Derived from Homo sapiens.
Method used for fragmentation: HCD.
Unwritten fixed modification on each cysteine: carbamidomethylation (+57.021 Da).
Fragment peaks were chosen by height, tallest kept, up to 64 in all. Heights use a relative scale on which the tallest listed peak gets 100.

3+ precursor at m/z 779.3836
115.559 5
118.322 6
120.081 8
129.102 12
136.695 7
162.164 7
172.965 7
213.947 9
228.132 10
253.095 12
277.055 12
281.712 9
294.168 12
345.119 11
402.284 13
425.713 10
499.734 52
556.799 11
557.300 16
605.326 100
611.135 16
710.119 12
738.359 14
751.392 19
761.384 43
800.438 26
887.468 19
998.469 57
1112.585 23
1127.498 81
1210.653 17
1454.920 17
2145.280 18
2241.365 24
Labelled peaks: y3 +RVK (402.28); y6 +PWD (800.44); y7 +S (887.47); y9 +PQ (1112.59); y9(2+) (556.80); y10(2+) +P (605.33); b2 +RH (294.17); b7 (998.47); b7(2+) (499.73); b8 +E (1127.50); y1-18 (129.10); b5-17 (738.36); imm F (120.08)
Match: RHFWQQDEPPQSPWDRVK
Confidence in the match: probable
Modifications: none | Chemical formula: C106H150N32O29 | Theoretical neutral mass: 2335.1246 Da | Error: +1.8 ppm | Intensity explained: 60% | Bond coverage: 7 of 17 | Source protein: Apolipoprotein A-I (APOA1, P02647) | Order taken from the database: R1-H2, F3-D7, P10-Q11, P13-D15, R16-K18